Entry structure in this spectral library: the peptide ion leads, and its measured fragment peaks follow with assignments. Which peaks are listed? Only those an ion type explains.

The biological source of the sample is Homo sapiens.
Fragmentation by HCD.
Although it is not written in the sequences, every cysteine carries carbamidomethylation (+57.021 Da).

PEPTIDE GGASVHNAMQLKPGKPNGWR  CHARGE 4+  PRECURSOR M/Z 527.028
(110.0719 22) <H immonium>
(115.0507 5) <b2>
(158.0928 6) <a3>
(175.1193 14) <y1>
(186.0880 11) <b3>
(186.1241 19) <internal GK>
(237.1351 7) <internal VH>
(242.1867 8) <internal LK>
(252.1099 13) <internal HN>
(255.1091 9) <b4-18>
(260.1069 8) <internal MQ>
(273.1193 7) <b4>
(283.1767 24) <internal KPG>
(315.1618 15) <y5^2>
(323.1477 5) <internal HNA>
(331.1457 5) <internal AMQ>
(379.2099 8) <y6^2>
(407.7200 4) <y7^2>
(418.2208 13) <y3>
(454.1869 4) <internal HNAM>
(456.2473 69) <y8^2>
(481.2555 5) <a6>
(509.2484 10) <b6>
(515.2374 6) <y4-17>
(520.2952 15) <y9^2>
(532.2644 15) <y4>
(532.9535 4) <y14^3>
(578.6407 19) <y15^3>
(578.9746 22) <y15^3 13C>
(612.2904 8) <y5-17>
(623.2878 4) <b7>
(629.3172 100) <y5>
(632.3578 8) <y11-17^2>
(677.3067 4) <b8-17>
(694.3278 14) <b8>
(706.3906 4) <y12^2>
(741.9057 5) <y13^2>
(757.4131 5) <y6>
(798.9273 9) <y14^2>
(814.4332 14) <y7>
(825.3713 9) <b9>
(894.4619 7) <y8-17>
(911.4871 80) <y8>
(953.4276 9) <b10>
(1039.5819 5) <y9>
(1066.5115 5) <b11>
How sure: very high, 99%